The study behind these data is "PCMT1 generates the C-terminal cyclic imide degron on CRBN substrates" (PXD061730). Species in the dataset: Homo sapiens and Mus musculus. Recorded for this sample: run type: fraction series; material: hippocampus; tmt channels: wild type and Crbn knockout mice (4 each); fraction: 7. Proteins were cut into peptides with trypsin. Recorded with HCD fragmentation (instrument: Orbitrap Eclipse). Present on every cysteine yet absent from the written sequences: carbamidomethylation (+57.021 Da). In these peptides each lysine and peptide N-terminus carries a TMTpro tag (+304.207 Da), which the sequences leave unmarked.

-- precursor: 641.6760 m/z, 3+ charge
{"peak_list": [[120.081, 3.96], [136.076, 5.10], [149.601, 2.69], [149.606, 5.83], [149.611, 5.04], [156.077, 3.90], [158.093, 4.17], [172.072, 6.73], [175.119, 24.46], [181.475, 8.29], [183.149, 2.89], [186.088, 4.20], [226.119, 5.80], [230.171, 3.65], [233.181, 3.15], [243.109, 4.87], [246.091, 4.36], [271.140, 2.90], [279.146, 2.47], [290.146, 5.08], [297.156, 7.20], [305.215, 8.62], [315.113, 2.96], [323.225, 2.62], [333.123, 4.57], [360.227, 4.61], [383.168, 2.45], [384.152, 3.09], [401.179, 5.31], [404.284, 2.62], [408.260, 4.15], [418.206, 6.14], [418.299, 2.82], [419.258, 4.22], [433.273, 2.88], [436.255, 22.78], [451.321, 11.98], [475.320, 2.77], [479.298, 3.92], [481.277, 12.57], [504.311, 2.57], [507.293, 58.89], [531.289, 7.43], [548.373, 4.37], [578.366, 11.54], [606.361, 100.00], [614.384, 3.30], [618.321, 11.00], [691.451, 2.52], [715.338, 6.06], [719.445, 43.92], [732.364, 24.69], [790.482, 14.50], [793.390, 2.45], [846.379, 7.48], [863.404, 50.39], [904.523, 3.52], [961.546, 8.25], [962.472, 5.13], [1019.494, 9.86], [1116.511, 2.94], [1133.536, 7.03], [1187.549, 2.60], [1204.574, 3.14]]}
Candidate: MAVLANGVMNSLQDR [high]
Mods: only the fixed ones
Chemical formula: C74[13C]7H140N22[15N]2O25S2
Calculated monoisotopic mass: 1922.0038 Da
Stretches of unproven order: none
Peak labels:
mz,ion
606.361,b3
507.293,b2
863.404,y7
719.445,b4
732.364,y6
175.119,y1
436.255,b1
790.482,b5
578.366,a3
618.321,y5
1019.494,y9
305.215,tag ion
961.546,b7
846.379,y7-NH3
531.289,y4
1133.536,y10
172.072,int. NG
418.206,y3
715.338,y6-NH3
401.179,y3-NH3
962.472,y8
290.146,y2
243.109,int. ANG
333.123,int. MNS
246.091,int. MN
186.088,int. AN
158.093,y1-NH3
408.260,a1
479.298,a2
904.523,b6
1204.574,y11
315.113,int. MNS-H2O
1116.511,y10-NH3
271.140,int. NGV
1187.549,y11-NH3
691.451,a4